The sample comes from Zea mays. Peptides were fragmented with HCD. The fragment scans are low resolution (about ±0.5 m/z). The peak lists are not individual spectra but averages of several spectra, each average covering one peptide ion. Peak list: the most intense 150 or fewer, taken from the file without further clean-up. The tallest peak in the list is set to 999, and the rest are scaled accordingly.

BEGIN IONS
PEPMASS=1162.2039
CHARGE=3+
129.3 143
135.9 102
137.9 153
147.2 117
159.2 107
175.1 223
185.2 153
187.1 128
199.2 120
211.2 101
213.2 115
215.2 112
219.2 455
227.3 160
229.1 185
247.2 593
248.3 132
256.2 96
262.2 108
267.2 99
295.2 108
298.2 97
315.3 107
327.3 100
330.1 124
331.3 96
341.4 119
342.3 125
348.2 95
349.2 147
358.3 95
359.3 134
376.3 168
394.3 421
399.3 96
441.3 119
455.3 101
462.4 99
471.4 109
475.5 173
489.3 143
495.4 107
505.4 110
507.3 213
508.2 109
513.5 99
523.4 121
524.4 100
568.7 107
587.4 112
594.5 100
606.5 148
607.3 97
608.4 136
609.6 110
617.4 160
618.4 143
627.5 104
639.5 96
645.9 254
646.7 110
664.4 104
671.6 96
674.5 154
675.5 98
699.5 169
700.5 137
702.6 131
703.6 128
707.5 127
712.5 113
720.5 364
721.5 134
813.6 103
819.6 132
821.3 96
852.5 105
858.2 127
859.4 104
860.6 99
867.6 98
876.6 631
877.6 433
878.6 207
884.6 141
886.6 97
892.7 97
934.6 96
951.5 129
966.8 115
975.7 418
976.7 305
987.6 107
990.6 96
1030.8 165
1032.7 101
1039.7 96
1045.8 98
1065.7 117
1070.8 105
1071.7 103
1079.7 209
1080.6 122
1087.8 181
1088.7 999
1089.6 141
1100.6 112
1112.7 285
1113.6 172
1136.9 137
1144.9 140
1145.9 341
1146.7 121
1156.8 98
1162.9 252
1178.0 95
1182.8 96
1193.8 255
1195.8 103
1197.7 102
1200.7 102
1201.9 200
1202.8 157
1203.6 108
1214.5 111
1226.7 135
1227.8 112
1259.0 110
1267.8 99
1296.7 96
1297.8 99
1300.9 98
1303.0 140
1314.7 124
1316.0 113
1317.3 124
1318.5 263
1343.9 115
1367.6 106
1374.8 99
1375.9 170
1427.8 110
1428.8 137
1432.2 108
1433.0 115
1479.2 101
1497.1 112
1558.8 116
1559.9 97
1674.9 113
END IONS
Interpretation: VFFVELDTMLNPEFQDMNSN[+0.9840]HVGVNVNSMR - weak / VFFVELDTMLN[+0.9840]PEFQDMNSNHVGVNVNSMR - very weak / VFFVELDTMLNPEFQDMNSNHVGVN[+0.9840]VNSMR - very weak / VFFVELDTMLNPEFQ[+0.9840]DMNSNHVGVNVNSMR - very weak
Same sequence; the site is what is uncertain.
Annotated peaks for the leading candidate: [(175.1, "y(1)"), (219.2, "a(2)"), (247.2, "b(2)"), (376.3, "b(3)-H2O or y(3)-NH3"), (394.3, "b(3)"), (507.3, "y(4)"), (606.5, "y(5)"), (720.5, "y(6)"), (721.5, "y(6) iso1"), (819.6, "y(7)"), (876.6, "y(8)"), (877.6, "y(8) iso1"), (951.5, "b(8)"), (975.7, "y(9) or y(17)++"), (1088.7, "y(19)++"), (1112.7, "y(10)"), (1113.6, "y(10) iso1"), (1145.9, "y(20)++"), (1195.8, "b(10)"), (1267.8, "y(22)++"), (1314.7, "y(12)"), (1318.5, "y(23)++"), (1375.9, "y(24)++"), (1428.8, "y(13)"), (1432.2, "y(25)++"), (1497.1, "y(26)++"), (1674.9, "y(15)")]